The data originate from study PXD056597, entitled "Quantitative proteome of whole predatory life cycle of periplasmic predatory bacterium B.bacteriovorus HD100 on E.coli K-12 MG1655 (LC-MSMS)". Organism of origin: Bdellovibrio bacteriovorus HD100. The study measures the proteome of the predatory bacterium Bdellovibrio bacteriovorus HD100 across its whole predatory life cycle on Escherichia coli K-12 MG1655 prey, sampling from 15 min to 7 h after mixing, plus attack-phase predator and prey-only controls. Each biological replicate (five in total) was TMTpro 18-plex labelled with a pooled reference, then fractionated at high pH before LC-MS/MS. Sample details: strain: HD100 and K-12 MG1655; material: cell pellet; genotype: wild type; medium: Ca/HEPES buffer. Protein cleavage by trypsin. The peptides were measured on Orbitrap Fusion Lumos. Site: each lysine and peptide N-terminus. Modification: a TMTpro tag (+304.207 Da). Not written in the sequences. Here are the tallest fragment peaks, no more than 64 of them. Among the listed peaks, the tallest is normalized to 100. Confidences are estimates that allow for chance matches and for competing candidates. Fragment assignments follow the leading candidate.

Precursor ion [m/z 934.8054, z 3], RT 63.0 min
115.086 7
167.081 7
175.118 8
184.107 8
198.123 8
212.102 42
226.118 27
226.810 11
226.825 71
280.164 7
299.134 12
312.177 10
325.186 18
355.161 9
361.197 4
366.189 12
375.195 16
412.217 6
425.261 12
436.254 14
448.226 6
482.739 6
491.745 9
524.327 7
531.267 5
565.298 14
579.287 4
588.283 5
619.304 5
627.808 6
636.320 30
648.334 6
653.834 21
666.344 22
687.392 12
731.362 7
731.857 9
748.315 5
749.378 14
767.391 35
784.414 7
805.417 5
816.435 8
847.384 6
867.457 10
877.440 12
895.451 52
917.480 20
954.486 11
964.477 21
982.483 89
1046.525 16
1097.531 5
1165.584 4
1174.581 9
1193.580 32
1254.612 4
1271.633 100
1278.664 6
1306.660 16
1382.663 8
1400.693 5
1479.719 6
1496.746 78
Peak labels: 175.118 -> y1 | 312.177 -> y2 | 425.261 -> y3 | 524.327 -> y4 | 687.392 -> y5 | 816.435 -> y6 | 917.480 -> y7 | 1046.525 -> y8 | 1174.581 -> y9 | 1271.633 -> y10 | 636.320 -> y10^2+ | 1496.746 -> y12 | 805.417 -> y13^2+ | 954.486 -> y16^2+ | 436.254 -> b1 | 565.298 -> b2 | 666.344 -> b3 | 767.391 -> b4 | 895.451 -> b5 | 982.483 -> b6 | 1193.580 -> b8 | 1306.660 -> b9 | 579.287 -> y9-NH3^2+ | 1254.612 -> y10-NH3 | 627.808 -> y10-NH3^2+ | 1382.663 -> y11-NH3 | 1479.719 -> y12-NH3 | 648.334 -> b3-H2O | 749.378 -> b4-H2O | 877.440 -> b5-H2O | 964.477 -> b6-H2O | 867.457 -> a5 | 1165.584 -> a8 | 1278.664 -> a9 | 184.107 -> PN-CO internal | 198.123 -> PQ-CO internal | 212.102 -> PN internal | 226.118 -> PQ internal | 299.134 -> SPN internal | 325.186 -> PNL internal | 355.161 -> PQE internal | 412.217 -> SPNL internal | 748.315 -> PQETEY internal
Peptide call: METTQSPNLPQPQETEYVLHR
Conf.: 0.99
Modified residues: only the fixed ones
Formula: C115[13C]7H193N31[15N]2O40S
Precursor error: -1.3 ppm
Share of listed intensity explained: 78%